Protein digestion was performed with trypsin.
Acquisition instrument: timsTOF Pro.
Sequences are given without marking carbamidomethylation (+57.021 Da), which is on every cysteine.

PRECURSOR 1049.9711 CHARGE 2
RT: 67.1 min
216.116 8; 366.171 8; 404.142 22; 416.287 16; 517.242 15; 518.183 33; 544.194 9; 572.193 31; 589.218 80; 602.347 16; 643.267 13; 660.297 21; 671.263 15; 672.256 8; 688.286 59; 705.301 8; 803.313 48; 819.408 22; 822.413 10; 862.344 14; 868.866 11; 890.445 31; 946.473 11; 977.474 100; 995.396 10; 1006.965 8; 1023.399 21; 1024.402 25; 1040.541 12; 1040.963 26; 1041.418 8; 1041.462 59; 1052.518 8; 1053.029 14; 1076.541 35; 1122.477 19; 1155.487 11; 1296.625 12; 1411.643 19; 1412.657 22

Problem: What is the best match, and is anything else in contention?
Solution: {"CGWNAVDGYVSAGCADGLVK": "secure, 99%"}

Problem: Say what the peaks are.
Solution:
  977.47 y10
  589.22 b5
  688.29 b6
  1041.46 precursor-NH3++
  803.31 b7
  1076.54 y11
  518.18 b4
  572.19 b5-NH3
  890.45 y9
  1040.96 precursor-H2O++
  1024.40 b9 iso1
  404.14 b3
  1412.66 y14 iso1
  819.41 y8
  1023.40 b9
  660.30 a6
  1122.48 b10
  1411.64 y14
  602.35 y6
  416.29 y4
  671.26 b6-NH3
  1296.63 y13

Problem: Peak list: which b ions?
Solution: b3, b4, b5, b6, b7, b9 and b10.

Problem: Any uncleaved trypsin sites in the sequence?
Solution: Count: 0.

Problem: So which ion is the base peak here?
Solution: The annotation at m/z 977.474 is y10, which stands for the last 10 residues (SAGCADGLVK), charge 1+.